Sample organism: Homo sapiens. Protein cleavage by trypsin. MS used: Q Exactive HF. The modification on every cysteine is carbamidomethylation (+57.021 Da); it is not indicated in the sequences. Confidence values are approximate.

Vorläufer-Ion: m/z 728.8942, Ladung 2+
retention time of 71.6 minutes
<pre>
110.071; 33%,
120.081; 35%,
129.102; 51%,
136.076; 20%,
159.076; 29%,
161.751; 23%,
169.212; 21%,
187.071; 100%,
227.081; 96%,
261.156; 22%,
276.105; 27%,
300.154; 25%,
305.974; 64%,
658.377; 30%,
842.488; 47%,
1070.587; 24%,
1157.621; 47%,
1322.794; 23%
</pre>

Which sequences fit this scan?
DALSDLALHFLNK, 99%

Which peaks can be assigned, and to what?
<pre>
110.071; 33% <imm(H)>,
120.081; 35% <imm(F)>,
129.102; 51% <y1-H2O>,
136.076; 20% <?>,
159.076; 29% <a2>,
161.751; 23% <?>,
169.212; 21% <?>,
187.071; 100% <b2>,
227.081; 96% <?>,
261.156; 22% <y2>,
276.105; 27% <?>,
300.154; 25% <b3>,
305.974; 64% <?>,
658.377; 30% <y5>,
842.488; 47% <y7>,
1070.587; 24% <y9>,
1157.621; 47% <y10>,
1322.794; 23% <?>
</pre>

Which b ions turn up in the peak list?
b2 and b3.

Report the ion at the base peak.
m/z 187.071 corresponds to b2, i.e. the first 2 residues (DA), charge 1+.

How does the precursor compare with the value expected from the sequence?
The theoretical m/z is 728.8934, which gives an error of +1.1 ppm.